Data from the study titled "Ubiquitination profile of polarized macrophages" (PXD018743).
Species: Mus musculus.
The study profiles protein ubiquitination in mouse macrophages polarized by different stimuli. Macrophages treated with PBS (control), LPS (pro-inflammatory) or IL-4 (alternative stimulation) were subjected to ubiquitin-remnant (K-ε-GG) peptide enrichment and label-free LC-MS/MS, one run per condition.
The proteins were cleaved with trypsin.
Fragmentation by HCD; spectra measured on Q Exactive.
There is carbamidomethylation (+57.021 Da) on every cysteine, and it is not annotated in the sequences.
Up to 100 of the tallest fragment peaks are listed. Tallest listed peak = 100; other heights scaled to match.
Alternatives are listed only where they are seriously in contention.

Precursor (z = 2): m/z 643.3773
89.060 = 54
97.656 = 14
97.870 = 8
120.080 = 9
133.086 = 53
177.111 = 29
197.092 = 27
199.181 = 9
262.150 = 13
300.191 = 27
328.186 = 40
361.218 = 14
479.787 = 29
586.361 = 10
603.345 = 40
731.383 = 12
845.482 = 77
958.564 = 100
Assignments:
- 262.150: y2 +SR
- 361.218: y3 +V
- 603.345: y5 +EI
- 845.482: y6 +K(+114.04)
- 958.564: y7 +I
- 479.787: y7^2
- 328.186: b3 +(+42.01)-TAI
- 197.092: b2-H2O
- 300.191: a3
Shortlist:
- (+42.01)-TAIIK(+114.04)EIVSR 0.99
PTMs: acetylation on the N-terminus and a diglycine remnant of ubiquitin on K5; Precursor error: -0.1 ppm; Matched intensity: 65%; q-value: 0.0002; Species: Mus musculus; Measured neutral mass: 1284.740 Da